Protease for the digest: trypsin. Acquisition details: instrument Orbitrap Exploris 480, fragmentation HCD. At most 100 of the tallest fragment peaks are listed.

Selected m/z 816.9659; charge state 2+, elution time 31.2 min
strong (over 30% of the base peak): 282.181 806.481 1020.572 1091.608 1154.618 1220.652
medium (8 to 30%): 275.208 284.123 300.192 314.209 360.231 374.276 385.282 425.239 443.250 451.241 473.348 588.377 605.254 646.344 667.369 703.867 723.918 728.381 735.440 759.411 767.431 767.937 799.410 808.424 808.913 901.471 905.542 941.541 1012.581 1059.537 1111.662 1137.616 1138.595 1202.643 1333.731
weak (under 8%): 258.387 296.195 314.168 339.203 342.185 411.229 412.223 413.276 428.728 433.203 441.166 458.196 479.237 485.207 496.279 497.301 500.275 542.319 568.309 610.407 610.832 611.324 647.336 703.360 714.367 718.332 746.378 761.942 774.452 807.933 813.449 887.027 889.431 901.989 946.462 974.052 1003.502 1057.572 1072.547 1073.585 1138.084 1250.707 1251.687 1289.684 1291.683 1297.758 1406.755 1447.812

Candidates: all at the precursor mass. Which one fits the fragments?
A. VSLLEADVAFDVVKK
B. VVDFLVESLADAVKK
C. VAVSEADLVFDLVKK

Best fit: A
Match counts for b and y ions: 19 for A, 5 for B and 3 for C.

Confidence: confident, 99%
Ions assigned: 275.21 = y2; 374.28 = y3; 473.35 = y4; 588.38 = y5; 735.44 = y6; 806.48 = y7; 905.54 = y8; 1020.57 = y9; 1091.61 = y10; 1220.65 = y11; 610.83 = y11++; 1333.73 = y12; 667.37 = y12++; 723.92 = y13++; 767.43 = y14++; 300.19 = b3; 413.28 = b4; 542.32 = b5; 728.38 = b7; 1073.59 = y10-H2O; 1202.64 = y11-H2O; 282.18 = b3-H2O; 385.28 = a4; 296.20 = internal-SLL-H2O; 314.21 = internal-SLL; 443.25 = internal-SLLE; 767.94 = y14++ M+1